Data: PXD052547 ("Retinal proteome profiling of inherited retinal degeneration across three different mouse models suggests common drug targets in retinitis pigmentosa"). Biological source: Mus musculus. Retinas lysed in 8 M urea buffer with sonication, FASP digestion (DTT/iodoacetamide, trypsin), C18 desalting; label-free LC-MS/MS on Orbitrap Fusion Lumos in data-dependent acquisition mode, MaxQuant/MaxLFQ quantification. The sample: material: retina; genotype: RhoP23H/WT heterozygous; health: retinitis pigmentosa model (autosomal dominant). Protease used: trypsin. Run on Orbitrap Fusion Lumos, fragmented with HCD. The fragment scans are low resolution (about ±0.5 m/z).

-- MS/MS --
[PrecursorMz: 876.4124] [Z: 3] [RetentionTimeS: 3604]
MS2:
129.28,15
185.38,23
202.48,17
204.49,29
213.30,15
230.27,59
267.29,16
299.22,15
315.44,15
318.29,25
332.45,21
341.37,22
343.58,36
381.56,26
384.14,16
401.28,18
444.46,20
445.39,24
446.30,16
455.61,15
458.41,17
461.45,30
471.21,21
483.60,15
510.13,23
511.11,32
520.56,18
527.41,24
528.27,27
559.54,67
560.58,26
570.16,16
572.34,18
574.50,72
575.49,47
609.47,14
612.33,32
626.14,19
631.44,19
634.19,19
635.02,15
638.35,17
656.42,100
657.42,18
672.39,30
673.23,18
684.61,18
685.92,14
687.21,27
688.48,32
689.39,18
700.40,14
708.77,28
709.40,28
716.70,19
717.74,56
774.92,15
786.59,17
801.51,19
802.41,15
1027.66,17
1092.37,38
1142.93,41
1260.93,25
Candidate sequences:
  EHNFQPGDNVEVC(cam)EGELINLQGK selected as M+1 (prob. 0.75)
  EHNFQPGDN(deam)VEVC(cam)EGELINLQGK (prob. 0.05)
  EHNFQPGDNVEVC(cam)EGELIN(deam)LQGK (prob. 0.05)
  another sequence or form (prob. 0.15)
Measured neutral mass: 2626.215 Da (M+1 peak)
Ion assignments (top candidate): y1-18 at 129.28; y2 at 204.49; b2 at 267.29; y3 at 332.45; y4 at 445.39; b9^2 at 520.56; b4 at 528.27; y5 at 559.54; y5+i at 560.58; b10^2 at 570.16; b5-18 at 638.35; b5 at 656.42; b5+i at 657.42; y6 at 672.39; y11 at 1260.93